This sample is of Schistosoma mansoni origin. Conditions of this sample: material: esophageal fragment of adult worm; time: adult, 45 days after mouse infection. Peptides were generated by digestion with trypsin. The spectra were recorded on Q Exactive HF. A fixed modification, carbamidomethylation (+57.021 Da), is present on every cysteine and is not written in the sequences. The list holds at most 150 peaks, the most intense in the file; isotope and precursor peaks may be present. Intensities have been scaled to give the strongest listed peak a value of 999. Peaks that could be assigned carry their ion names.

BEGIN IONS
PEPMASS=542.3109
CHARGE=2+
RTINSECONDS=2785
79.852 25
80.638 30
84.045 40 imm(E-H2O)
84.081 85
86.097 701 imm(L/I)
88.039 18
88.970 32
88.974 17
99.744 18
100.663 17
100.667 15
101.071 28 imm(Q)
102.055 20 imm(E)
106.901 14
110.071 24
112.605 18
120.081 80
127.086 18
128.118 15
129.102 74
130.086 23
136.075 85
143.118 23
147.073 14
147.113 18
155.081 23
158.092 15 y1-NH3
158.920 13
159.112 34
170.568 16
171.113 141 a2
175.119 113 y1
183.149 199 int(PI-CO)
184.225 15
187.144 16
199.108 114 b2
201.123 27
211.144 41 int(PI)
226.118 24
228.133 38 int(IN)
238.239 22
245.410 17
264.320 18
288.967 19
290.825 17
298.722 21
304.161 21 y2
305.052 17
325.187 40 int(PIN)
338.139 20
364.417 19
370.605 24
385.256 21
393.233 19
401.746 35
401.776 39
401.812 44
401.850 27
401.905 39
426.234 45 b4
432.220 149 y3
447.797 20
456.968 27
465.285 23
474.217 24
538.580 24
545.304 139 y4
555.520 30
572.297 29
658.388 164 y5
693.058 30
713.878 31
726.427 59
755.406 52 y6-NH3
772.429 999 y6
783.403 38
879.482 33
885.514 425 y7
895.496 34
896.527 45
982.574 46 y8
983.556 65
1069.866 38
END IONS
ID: TPINLLQER
Confidence in the match: 99%
Modifications: none; Calculated mass: 1082.6084 Da; Mass error: -1.1 ppm; Explained intensity: 66%; Cleavages seen: 8 of 8; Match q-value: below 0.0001; From protein: Protein transport protein Sec24B (A0A5K4F275); Protein positions: 395-403; Organism: Schistosoma mansoni; Stretches of unproven order: none